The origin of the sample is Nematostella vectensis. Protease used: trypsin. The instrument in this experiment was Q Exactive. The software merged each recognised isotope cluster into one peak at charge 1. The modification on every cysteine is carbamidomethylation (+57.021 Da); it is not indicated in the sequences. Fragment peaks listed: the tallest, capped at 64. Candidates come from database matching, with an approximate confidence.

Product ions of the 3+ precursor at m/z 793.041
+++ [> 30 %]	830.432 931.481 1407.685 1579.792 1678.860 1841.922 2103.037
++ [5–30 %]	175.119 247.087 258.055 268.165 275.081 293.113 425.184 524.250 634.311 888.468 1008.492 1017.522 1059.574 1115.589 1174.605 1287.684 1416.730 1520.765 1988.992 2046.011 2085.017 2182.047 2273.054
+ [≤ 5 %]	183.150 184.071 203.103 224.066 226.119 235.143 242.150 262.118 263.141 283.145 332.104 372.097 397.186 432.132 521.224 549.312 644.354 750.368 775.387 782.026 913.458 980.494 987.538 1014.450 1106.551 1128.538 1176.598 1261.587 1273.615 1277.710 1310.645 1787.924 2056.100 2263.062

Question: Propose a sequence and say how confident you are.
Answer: NCGGFYVYELDKTPVCWLR, probability 0.99

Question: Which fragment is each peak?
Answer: [(175.12, "y1"), (235.14, "internal YV-CO"), (247.09, "a2"), (258.06, "b2-NH3"), (262.12, "internal GGF"), (263.14, "internal YV"), (275.08, "b2"), (293.11, "internal YE"), (332.10, "b3"), (372.10, "b4-NH3"), (425.18, "internal GGFY"), (521.22, "internal YELD"), (634.31, "y4"), (830.43, "y6"), (931.48, "y7"), (1059.57, "y8"), (1174.61, "y9"), (1287.68, "y10"), (1416.73, "y11"), (1579.79, "y12"), (1678.86, "y13"), (1841.92, "y14"), (1988.99, "y15"), (2046.01, "y16"), (2085.02, "y17-H2O"), (2103.04, "y17"), (2263.06, "y18")]

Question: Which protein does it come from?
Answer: UMOD/GP2/OIT3-like D8C domain-containing protein (NEMVEDRAFT_v1g9081, A7TBK4), residues 54 to 72 (not unique: other genes encoding it, 1).

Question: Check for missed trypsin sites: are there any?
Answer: 1 (after K12).

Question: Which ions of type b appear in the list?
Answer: b2 and b3.